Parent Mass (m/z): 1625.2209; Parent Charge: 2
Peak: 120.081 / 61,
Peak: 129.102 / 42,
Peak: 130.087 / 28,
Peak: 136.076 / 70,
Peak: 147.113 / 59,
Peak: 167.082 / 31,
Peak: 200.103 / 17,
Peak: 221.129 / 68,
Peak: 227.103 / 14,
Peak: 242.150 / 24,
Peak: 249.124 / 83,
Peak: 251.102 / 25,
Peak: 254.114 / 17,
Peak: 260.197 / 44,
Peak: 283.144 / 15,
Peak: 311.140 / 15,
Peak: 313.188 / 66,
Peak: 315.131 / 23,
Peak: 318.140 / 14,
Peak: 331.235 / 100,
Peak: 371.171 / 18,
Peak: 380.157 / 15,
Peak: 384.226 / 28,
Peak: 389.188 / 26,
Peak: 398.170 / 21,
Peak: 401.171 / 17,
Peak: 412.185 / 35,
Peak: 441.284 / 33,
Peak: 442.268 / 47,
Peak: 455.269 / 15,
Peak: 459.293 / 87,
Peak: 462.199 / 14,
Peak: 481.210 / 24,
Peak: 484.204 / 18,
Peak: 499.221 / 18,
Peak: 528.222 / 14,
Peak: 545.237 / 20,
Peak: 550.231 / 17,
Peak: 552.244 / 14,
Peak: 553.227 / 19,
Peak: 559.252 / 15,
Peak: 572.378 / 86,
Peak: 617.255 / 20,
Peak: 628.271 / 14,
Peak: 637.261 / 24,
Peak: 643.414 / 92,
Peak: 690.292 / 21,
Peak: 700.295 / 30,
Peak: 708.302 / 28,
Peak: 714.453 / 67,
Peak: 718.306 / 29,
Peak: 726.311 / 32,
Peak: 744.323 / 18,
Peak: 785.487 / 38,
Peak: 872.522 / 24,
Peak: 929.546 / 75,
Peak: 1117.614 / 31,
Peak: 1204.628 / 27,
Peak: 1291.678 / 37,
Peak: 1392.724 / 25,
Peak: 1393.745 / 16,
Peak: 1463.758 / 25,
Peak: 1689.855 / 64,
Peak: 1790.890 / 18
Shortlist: no reliable match

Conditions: Sample species: Neurospora crassa. Analysis was carried out on Q Exactive.